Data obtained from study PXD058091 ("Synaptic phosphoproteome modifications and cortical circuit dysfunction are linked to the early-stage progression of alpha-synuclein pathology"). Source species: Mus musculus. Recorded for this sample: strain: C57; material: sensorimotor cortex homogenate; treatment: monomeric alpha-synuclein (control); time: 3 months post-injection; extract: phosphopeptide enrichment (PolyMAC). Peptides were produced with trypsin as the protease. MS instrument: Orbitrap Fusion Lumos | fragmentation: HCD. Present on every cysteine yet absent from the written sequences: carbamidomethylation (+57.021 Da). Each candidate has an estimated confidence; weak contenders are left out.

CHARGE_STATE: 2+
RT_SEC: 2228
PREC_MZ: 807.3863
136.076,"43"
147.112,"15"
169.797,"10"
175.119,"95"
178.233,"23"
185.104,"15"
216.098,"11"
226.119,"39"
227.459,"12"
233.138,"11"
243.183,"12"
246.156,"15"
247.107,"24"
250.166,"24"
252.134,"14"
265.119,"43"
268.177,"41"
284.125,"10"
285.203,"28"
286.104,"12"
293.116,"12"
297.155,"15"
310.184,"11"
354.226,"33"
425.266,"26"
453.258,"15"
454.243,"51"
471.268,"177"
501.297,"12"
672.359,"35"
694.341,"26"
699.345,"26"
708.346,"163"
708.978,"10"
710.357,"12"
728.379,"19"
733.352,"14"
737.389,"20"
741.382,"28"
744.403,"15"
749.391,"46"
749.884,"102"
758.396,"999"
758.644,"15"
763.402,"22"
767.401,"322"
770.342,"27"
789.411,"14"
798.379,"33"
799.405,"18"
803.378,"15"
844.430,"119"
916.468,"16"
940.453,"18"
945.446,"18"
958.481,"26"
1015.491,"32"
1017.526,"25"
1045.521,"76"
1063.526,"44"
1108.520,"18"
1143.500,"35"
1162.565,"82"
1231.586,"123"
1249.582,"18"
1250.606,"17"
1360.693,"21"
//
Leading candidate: KRS[+79.9663]FGNPFEPQAR (99%)
Modifications: phosphorylation on S3 | Formula: C68H105N22O22P | Calculated mass: 1612.7511 Da | Precursor mass error: +4.3 ppm | Protein: Calcium/calmodulin-dependent protein kinase kinase 1 (Camkk1, Q8VBY2)
Matched peaks: y1 175.119 | y2 246.156 | y4 471.268 | y7 844.430 | y8 958.481 | y9 1015.491 | y10 1162.565 | b2 285.203 | b6 770.342 | b9 1143.500 | y4-H2O 453.258 | y4-NH3 454.243 | y11-H3PO4 1231.586 | y12-H3PO4²⁺ 694.341 | b2-NH3 268.177 | b3-H3PO4 354.226 | b4-H3PO4 501.297 | b6-H3PO4 672.359 | b9-H3PO4 1045.521 | p-H3PO4²⁺ 758.396 | p-H2O²⁺ 798.379 | int PQ 226.119 | int PQA 297.155